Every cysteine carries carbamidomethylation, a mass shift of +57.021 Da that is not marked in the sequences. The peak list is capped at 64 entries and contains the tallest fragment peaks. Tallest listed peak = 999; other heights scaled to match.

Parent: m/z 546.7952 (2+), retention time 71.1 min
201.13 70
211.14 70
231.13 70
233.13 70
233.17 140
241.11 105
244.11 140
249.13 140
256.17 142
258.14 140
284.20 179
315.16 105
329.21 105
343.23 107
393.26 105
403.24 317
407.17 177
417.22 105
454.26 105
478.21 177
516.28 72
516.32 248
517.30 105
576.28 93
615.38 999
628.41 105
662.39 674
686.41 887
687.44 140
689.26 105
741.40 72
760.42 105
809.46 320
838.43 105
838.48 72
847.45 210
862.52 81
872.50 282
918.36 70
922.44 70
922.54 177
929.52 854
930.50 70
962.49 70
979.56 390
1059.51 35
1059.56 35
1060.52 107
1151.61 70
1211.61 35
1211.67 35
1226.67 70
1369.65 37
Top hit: YGWAVLLDR
Match confidence: 99%
Formula: C52H77N13O13
Theoretical neutral mass: 1091.5764 Da
Precursor error: -0.5 ppm
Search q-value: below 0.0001
Matched peaks:
244.11  int. GW
284.20  int. AVL
403.24  y3+
407.17  b3+
478.21  b4+
516.32  y4+
615.38  y5+
686.41  y6+
872.50  y7+
929.52  y8+

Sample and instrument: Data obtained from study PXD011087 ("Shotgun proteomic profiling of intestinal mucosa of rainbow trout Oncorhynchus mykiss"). Biological source: Oncorhynchus mykiss. Sample conditions: material: posterior intestinal mucosa; treatment: Yersinia ruckeri biotype 2 (A7959-11) bath exposure; time: 3 days post exposure; extract: FASP tryptic digest. The digest was prepared with trypsin. Note that the instrument was TripleTOF 5600.